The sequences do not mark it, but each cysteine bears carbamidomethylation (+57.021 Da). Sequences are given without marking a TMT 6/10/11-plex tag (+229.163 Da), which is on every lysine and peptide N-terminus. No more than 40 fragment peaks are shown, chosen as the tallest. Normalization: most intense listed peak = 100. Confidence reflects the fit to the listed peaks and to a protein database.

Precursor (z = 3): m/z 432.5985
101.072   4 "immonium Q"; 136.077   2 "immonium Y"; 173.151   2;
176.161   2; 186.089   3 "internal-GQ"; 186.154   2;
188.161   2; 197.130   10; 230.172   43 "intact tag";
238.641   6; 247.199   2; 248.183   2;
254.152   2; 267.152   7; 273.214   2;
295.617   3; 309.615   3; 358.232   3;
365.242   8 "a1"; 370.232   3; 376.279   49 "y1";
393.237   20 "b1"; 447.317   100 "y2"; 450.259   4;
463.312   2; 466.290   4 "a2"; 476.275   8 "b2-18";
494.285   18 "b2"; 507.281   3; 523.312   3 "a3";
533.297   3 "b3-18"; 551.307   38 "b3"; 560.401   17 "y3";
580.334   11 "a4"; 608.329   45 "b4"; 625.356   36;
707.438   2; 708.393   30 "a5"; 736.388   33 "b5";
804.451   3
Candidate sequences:
  YTGGQIAK [0.99]
Modified residues: only the fixed ones | Chemical formula: C53[13C]8H100N12[15N]2O16 | Precursor mass error: +6.6 ppm | Intensity explained: 81% | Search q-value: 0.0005 | Organism: Desulfitobacterium hafniense

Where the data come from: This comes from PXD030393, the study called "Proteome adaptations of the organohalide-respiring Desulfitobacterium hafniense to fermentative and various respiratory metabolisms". Species: Desulfitobacterium hafniense DCB-2. Experimental condition: strain: DCB-2; material: cells; extract: OFF-Gel peptide fraction; fraction: 12. Protein digestion was performed with trypsin. Spectra were acquired by HCD fragmentation; the instrument was Orbitrap Fusion Lumos.